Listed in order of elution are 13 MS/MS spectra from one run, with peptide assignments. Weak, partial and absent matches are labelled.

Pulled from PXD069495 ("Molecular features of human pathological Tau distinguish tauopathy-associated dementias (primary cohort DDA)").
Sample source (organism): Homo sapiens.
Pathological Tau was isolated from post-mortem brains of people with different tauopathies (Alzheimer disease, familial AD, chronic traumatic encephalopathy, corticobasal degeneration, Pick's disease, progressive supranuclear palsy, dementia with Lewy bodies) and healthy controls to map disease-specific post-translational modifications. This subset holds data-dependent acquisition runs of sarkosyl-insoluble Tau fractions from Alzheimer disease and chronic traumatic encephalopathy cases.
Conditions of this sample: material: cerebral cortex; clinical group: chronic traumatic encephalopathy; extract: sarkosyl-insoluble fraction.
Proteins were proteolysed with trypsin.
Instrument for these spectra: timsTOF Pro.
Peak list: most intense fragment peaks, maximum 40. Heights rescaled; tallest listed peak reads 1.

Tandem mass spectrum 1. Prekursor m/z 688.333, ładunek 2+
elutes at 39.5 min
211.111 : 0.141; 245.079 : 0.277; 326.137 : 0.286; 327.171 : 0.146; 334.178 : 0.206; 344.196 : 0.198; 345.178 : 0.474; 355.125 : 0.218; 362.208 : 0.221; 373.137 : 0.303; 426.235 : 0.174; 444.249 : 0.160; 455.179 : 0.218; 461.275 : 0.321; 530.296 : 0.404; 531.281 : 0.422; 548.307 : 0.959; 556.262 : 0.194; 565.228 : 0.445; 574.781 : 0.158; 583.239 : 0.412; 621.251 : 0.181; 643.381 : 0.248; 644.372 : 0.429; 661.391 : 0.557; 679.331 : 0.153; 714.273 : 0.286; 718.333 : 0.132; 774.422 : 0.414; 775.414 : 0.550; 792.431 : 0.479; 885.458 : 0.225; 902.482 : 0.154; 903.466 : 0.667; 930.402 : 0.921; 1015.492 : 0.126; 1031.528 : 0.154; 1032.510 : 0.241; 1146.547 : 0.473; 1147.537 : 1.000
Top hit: unknown

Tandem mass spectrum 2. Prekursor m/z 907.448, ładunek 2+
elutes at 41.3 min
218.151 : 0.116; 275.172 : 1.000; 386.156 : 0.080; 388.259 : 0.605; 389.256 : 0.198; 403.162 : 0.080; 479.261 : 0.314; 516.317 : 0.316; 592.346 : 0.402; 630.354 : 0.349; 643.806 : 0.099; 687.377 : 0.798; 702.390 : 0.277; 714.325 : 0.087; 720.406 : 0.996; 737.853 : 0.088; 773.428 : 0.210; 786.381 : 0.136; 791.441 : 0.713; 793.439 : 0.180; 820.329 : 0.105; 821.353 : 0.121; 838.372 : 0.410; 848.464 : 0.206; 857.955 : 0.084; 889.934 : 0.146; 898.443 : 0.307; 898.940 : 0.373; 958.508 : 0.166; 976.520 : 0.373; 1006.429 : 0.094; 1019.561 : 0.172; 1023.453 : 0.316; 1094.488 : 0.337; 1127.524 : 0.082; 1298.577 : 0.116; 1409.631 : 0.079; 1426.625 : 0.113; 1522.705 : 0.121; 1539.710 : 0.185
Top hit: EIVHIQAGQC[+47.9847]GNQIGAK
Conf.: 0.45
Other possibilities: EIVHLQAGQC[+47.9847]GNQIGAK 0.45
These differ only by I and L, which have the same mass.
Explained peaks under the best match: 275.17 y3, 720.41 b6, 687.38 y7, 791.44 b7, 388.26 y4, 838.37 y8, 592.35 b5, 976.52 b9, 898.94 p-NH3(2+), 630.35 y6, 1094.49 y11, 516.32 y5, 1023.45 y10, 479.26 b4, 898.44 p-H2O(2+), 702.39 b6-H2O, 773.43 b7-H2O, 848.46 b8, 1539.71 b14, 958.51 b9-H2O, 786.38 y15(2+), 1522.71 b14-NH3, 821.35 y8-NH3, 1298.58 b12, 218.15 y2, 1426.63 b13, 1006.43 y10-NH3, 1127.52 b10, 1409.63 b13-NH3

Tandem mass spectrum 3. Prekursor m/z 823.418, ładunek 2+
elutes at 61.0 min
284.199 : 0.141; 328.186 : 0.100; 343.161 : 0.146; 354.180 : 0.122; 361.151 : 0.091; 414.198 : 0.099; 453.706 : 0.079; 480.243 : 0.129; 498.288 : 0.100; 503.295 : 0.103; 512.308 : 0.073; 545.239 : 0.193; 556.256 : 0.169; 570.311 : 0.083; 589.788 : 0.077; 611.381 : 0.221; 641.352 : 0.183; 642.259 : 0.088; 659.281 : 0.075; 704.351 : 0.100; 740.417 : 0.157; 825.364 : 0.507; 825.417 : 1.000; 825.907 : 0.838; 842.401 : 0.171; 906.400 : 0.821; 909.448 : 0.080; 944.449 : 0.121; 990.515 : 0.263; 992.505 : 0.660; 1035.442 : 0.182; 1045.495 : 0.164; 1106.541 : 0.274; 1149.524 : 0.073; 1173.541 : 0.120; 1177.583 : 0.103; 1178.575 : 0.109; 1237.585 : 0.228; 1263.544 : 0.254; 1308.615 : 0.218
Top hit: AVLVDLEPGTM[+15.9949]DS[+27.9949]VR
Conf.: 0.20
Other possibilities: AVLVDLEP[+15.9949]GT[+27.9949]MDSVR 0.10; AVLVDLEPGT[+27.9949]M[+15.9949]DSVR 0.10
Too few site-determining ions to place the modification firmly.
Explained peaks under the best match: 906.40 y8, 1263.54 y11, 611.38 b6, 1035.44 y9, 842.40 y8-CH4SO, 740.42 b7, 284.20 b3, 328.19 int LVD, 498.29 b5, 453.71 y8(2+)

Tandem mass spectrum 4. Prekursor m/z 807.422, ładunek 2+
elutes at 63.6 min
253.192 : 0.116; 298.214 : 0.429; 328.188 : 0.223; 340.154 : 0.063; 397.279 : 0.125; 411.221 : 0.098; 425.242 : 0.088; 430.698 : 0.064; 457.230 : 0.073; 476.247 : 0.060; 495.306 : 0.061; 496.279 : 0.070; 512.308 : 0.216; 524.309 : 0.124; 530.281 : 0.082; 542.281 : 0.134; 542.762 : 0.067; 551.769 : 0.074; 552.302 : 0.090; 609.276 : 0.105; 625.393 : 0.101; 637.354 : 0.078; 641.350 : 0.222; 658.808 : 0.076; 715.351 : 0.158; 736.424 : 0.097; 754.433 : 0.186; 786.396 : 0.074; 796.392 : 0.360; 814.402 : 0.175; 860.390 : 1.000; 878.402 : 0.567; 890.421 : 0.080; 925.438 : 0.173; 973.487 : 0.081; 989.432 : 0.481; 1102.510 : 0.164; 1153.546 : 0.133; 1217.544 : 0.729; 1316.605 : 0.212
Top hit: AILVDLEPGT[-18.0106]M[+15.9949]DSVR
Conf.: 0.75
Other possibilities: AILVDLEPGTM[+15.9949]DS[-18.0106]VR 0.05
Too few site-determining ions to place the modification firmly.
Explained peaks under the best match: 860.39 y8, 1217.54 y11, 989.43 y9, 298.21 b3, 796.39 y8-CH4SO, 328.19 int LVD, 512.31 b5, 1316.61 y12, 754.43 b7, 925.44 y9-CH4SO, 1102.51 y10, 715.35 y13(2+), 1153.55 y11-CH4SO, 397.28 b4, 609.28 y11(2+), 625.39 b6, 736.42 b7-H2O, 658.81 y12(2+), 551.77 y10(2+), 457.23 int VDLE, 542.76 y10-H2O(2+), 430.70 y8(2+), 476.25 y4

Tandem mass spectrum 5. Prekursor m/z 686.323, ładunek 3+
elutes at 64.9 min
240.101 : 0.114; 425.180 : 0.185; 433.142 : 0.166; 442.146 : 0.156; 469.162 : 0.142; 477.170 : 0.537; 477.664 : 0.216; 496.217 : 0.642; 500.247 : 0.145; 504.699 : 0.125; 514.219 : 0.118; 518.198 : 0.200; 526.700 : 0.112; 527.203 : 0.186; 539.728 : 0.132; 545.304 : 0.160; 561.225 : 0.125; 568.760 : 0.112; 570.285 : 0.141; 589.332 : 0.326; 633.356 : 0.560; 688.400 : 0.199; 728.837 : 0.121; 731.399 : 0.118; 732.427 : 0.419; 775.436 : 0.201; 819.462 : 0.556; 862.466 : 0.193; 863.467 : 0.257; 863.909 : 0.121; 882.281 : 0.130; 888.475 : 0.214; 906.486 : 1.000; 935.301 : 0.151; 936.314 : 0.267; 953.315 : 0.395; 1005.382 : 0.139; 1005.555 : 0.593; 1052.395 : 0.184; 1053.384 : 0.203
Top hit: EQANAVSEAVVSSVNTVATK plus an iron(III) ion in place of three protons (+52.911 Da), site not determined
Conf.: 0.40
Explained peaks: 906.49 y9, 496.22 b5-H2O, 1005.56 y10, 633.36 y6, 819.46 y8, 732.43 y7, 953.32 b9, 888.48 y9-H2O, 425.18 b4-H2O, 1052.40 b10, 935.30 b9-H2O, 882.28 b8, 514.22 b5, 240.10 b2-H2O

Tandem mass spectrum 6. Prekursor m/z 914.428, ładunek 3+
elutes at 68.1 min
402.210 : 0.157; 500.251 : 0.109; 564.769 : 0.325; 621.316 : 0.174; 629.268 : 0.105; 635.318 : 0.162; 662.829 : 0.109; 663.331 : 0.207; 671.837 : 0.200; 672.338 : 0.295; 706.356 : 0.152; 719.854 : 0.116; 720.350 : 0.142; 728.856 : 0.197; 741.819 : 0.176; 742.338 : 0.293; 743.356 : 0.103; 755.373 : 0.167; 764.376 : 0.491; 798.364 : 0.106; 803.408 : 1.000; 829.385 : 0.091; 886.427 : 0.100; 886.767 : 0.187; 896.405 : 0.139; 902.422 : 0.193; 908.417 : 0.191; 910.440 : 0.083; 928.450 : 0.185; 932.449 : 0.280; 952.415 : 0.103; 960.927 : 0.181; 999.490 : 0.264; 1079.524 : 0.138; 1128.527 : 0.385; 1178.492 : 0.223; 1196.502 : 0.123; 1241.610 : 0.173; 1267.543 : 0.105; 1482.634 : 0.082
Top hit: AYHEQLSVAEITNAC[+47.9847]FEPANQMVK
Conf.: 0.30
Explained peaks: 764.38 b14(2+), 1128.53 b10, 564.77 b10(2+), 672.34 b12(2+) isotope, 999.49 b9, 663.33 b12-NH3(2+), 671.84 b12(2+), 728.86 b13(2+), 908.42 p-H2O(3+), 928.45 b8, 741.82 y13-H2O(2+), 621.32 b11(2+), 1241.61 b11, 755.37 b14-H2O(2+), 720.35 b13-NH3(2+), 1196.50 y10-H2O, 719.85 b13-H2O(2+), 662.83 b12-H2O(2+), 500.25 b9(2+), 798.36 y14-H2O(2+), 1267.54 y11-H2O, 629.27 b5, 829.39 b7, 910.44 b8-H2O, 1482.63 y13-H2O

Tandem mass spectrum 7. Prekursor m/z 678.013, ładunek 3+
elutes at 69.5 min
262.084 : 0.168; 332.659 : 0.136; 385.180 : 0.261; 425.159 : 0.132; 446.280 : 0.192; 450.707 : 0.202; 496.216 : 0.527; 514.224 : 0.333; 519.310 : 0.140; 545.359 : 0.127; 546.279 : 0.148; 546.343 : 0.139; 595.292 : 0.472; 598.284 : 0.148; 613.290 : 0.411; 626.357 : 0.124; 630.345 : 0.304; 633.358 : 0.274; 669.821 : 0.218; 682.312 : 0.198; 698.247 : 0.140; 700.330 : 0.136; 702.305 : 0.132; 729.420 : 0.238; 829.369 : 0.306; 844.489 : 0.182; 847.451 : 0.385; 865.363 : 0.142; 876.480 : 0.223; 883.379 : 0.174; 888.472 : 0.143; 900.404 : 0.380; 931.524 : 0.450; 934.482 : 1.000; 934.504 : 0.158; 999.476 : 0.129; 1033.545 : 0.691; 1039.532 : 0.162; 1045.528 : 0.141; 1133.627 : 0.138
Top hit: EQANAVSEAVVSS[+27.9949]VNTVATK
Conf.: 0.85
Explained peaks: 934.48 y9, 1033.55 y10, 496.22 b5-H2O, 595.29 b6-H2O, 613.29 b6, 847.45 y8, 900.40 b9, 514.22 b5, 829.37 b8, 633.36 y6, 385.18 int QANA, 682.31 b7-H2O, 883.38 b9-NH3, 519.31 y5, 700.33 b7, 999.48 b10

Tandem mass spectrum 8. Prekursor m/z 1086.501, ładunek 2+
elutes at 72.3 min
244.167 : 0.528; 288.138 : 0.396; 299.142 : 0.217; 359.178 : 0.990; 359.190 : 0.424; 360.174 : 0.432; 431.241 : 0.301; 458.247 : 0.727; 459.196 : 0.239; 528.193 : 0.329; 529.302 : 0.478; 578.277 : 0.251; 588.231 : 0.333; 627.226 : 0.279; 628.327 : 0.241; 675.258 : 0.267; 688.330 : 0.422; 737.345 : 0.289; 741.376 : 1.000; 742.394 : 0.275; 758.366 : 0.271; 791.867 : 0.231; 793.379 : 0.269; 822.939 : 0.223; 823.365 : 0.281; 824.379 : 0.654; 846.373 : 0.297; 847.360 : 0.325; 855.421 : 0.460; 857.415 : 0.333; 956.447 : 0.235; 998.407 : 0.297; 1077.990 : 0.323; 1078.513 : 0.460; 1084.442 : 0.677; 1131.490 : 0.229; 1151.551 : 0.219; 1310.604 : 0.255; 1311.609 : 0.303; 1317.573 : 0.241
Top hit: C[+71.0371]IAVGESDGS[+27.9949]IWNPDGIDPK
Conf.: 0.65
Other possibilities: C[+71.0371]IAVGES[+27.9949]DGSIWNPDGIDPK 0.20
Too few site-determining ions to place the modification firmly.
Explained peaks under the best match: 741.38 y7, 359.18 b3, 458.25 b4, 244.17 y2, 529.30 y5, 855.42 y8, 359.19 y3, 288.14 b2, 1077.99 p-NH3(2+), 846.37 b8, 1317.57 b12, 1131.49 b11

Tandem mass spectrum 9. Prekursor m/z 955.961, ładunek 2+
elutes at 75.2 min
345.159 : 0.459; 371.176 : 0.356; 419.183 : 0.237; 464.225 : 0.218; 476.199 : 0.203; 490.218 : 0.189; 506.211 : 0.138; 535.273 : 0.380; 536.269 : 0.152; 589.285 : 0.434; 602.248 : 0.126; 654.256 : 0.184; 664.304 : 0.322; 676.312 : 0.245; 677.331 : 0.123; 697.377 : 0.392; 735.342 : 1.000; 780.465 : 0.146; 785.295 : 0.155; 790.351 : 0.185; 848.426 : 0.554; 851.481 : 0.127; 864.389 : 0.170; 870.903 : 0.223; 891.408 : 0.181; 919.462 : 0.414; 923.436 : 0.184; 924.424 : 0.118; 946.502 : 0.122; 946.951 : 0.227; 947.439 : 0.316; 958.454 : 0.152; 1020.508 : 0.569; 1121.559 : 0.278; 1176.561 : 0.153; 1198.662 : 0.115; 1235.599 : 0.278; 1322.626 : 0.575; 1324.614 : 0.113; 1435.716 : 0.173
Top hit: AVC[+71.0371]MLSNTTAIAEAW[+31.9898]AR
Conf.: 0.85
Explained peaks: 735.34 y6, 1322.63 y12, 1020.51 y9, 848.43 y7, 345.16 b3, 589.29 b5, 919.46 y8, 664.30 y5, 947.44 p-NH3(2+), 1121.56 y10, 1235.60 y11, 676.31 b6, 946.95 p-H2O(2+), 870.90 y15(2+), 464.23 y3, 476.20 b4, 790.35 b7, 891.41 b8, 1435.72 y13, 1176.56 b11, 506.21 int C[+71.0371]MLS

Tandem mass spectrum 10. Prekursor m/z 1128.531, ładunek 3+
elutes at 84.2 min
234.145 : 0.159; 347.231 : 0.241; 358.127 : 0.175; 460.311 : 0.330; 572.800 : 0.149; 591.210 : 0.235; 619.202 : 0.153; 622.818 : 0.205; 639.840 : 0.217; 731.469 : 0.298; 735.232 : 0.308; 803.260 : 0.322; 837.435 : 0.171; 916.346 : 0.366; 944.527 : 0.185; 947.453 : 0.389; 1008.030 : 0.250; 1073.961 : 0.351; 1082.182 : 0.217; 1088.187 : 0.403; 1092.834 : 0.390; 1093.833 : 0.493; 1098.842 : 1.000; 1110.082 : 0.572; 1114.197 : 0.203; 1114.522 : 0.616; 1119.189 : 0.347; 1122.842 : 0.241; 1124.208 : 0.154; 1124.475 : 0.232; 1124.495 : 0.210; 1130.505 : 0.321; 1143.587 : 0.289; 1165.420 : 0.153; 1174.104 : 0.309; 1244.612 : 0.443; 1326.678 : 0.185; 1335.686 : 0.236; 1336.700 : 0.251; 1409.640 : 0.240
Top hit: [+27.9949]-ESESC[+71.0371]DC[+71.0371]LQGFQLTHSLGGGTGSGMGTLLISK
Conf.: 0.25
Explained peaks: 1110.08 y23(2+), 460.31 y4, 1174.10 y24(2+), 731.47 y7, 1336.70 y15 isotope, 1008.03 y21(2+), 347.23 y3, 1122.84 p-NH3(3+), 1335.69 y15, 639.84 y14(2+), 234.15 y2, 1165.42 b9

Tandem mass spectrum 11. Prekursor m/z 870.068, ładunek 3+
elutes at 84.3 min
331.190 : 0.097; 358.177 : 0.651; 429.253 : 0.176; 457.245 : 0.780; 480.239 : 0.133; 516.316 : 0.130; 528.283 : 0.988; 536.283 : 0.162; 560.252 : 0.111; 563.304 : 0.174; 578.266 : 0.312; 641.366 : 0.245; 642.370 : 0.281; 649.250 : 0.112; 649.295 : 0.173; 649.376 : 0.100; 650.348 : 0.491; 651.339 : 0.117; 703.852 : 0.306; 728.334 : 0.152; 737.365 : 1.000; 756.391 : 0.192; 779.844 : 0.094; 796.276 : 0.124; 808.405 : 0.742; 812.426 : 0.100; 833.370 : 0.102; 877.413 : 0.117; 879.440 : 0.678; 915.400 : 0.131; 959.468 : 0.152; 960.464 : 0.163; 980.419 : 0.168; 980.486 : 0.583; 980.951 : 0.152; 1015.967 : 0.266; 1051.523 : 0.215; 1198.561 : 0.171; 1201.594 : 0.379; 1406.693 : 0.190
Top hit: [+27.9949]-LC[+71.0371]YVALDFEQEM[+15.9949]ATAASSSSLEK
Conf.: 0.35
Explained peaks: 737.37 y7, 808.41 y8, 879.44 y9, 980.49 y10, 578.27 b4, 1015.97 y19(2+), 1051.52 y11, 563.30 y5, 649.30 b5, 1198.56 y12, 728.33 y14(2+), 915.40 y17-NH3(2+), 877.41 b7, 560.25 b4-H2O

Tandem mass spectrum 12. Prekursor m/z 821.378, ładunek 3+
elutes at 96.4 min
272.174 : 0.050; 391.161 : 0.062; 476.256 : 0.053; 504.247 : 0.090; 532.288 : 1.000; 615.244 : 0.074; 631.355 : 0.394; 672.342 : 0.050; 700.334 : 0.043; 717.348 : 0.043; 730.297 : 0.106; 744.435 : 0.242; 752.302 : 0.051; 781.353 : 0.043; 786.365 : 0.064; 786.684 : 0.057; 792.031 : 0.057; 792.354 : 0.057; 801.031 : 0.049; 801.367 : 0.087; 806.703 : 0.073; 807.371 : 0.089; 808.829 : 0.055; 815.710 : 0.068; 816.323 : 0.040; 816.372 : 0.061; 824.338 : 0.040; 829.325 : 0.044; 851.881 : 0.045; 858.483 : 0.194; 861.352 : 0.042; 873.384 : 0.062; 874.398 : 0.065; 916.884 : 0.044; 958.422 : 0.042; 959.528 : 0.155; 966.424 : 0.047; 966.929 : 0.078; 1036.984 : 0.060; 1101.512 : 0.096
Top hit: FDGALNVDLTEFQTNLVPYPR, carrying an iron(III) ion in place of three protons (+52.911 Da) at an undetermined site
Conf.: 0.40
Explained peaks: 532.29 y4, 631.36 y5, 744.44 y6, 858.48 y7, 959.53 y8, 504.25 b5, 815.71 p-NH3(3+), 391.16 b4, 873.38 y14(2+), 272.17 y2, 700.33 b7-NH3, 717.35 b7

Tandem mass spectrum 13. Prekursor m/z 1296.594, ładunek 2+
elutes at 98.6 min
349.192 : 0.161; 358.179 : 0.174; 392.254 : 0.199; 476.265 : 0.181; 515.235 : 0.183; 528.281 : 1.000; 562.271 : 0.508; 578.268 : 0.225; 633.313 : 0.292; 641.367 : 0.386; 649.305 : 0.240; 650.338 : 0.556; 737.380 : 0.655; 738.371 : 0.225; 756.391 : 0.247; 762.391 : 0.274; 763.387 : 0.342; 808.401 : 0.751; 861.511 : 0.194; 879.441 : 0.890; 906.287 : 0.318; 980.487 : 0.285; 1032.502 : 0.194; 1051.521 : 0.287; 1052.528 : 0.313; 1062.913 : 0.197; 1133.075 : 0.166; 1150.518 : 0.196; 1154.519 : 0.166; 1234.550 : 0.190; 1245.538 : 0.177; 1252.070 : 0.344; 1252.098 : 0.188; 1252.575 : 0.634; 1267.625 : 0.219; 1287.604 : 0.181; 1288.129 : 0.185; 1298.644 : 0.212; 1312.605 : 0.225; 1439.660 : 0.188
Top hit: [+27.9949]-LC[+71.0371]YVALDFEQEMATAASSSSLEK
Conf.: 0.50
Explained peaks: 879.44 y9, 808.40 y8, 737.38 y7, 650.34 y6, 1052.53 y11 isotope, 633.31 y6-NH3, 1051.52 y11, 980.49 y10, 762.39 b6, 649.31 b5, 578.27 b4, 1439.66 y14, 476.27 y4, 1287.60 p-H2O(2+)